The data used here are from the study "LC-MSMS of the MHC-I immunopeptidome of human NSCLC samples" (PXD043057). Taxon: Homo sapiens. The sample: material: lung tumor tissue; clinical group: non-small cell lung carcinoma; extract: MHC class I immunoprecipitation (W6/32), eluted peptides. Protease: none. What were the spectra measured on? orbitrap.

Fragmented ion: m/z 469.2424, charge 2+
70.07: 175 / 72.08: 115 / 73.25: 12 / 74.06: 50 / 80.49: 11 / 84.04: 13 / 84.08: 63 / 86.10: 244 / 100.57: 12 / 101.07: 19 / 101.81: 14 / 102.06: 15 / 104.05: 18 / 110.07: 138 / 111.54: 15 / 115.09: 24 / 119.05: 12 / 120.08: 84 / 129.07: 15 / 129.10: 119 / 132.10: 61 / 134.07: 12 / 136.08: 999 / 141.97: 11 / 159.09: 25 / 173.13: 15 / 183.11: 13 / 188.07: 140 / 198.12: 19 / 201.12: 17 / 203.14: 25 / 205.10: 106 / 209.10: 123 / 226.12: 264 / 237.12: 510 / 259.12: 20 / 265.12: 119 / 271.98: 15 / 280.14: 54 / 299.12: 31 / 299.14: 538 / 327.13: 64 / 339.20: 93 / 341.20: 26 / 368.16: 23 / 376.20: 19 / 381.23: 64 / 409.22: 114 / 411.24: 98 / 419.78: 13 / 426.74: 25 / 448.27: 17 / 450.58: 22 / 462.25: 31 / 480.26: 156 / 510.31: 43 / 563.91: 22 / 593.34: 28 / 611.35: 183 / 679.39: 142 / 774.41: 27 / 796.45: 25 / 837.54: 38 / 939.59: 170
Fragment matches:
ion	m/z
imm. V	72.08
imm. T	74.06
imm. L/I	86.10
imm. H	110.07
y1	132.10
imm. Y	136.08
int TV-CO	173.13
int TV-H2O	183.11
int TV	201.12
y2	203.14
int AH	209.10
int YT-CO	237.12
int YT	265.12
int AHA	280.14
a2	299.14
b2	327.13
int TVAH	409.22
y4	411.24
y5	510.31
y6-H2O	593.34
y6	611.35
y7	774.41
Shortlist:
  YYTVAHAI [0.99]
Mods: none
Chemical formula: C45H64N10O12
Calculated mass: 936.4705 Da
Error: -0.3 ppm
Cleavages seen: 6 of 7
Precursor neutral mass: 936.470 Da
Order taken from the database: A5-H6